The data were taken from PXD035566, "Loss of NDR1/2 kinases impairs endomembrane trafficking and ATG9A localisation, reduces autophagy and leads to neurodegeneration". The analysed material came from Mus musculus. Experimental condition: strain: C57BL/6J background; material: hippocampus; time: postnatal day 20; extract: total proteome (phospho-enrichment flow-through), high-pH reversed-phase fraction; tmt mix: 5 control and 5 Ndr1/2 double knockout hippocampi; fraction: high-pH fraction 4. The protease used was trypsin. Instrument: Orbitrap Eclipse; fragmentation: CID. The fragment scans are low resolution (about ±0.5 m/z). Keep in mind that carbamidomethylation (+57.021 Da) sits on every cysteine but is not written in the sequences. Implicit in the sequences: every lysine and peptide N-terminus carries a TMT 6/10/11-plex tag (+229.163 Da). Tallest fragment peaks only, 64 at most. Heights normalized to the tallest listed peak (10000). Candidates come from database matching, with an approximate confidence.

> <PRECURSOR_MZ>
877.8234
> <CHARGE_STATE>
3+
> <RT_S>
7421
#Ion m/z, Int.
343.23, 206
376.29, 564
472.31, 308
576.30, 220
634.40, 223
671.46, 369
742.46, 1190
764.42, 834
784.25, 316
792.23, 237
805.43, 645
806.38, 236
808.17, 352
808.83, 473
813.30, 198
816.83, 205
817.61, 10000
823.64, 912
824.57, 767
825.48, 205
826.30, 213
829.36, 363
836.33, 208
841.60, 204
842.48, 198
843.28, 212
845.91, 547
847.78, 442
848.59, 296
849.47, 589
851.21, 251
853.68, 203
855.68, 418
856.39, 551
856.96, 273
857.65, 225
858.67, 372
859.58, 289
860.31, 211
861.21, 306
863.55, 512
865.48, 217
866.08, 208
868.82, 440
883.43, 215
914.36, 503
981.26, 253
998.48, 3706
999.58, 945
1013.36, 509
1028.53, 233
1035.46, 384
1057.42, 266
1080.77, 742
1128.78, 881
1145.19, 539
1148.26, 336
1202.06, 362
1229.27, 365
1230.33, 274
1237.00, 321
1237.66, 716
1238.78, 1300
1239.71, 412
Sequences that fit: {"LEAQLVDLRSELTETQAEK": 0.99}
Modifications: only the fixed ones
Elemental formula: C108[13C]8H197N27[15N]2O39
Calculated monoisotopic mass: 2630.4533 Da
Mass error: -1.9 ppm
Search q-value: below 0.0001
Species: Mus musculus
What each peak is:
343.23 b1
376.29 y1
472.31 b2
576.30 y3
634.40 b9(2+)
671.46 b4
742.46 b11(2+)
805.43 y5
806.38 y5 13C
817.61 y12(2+)
849.47 b13(2+)
865.48 b6-H2O
883.43 b6
998.48 b7
999.58 b7 13C
1028.53 b16(2+)
1035.46 y7
1080.77 y17(2+)
1128.78 b18(2+)
1145.19 y18(2+)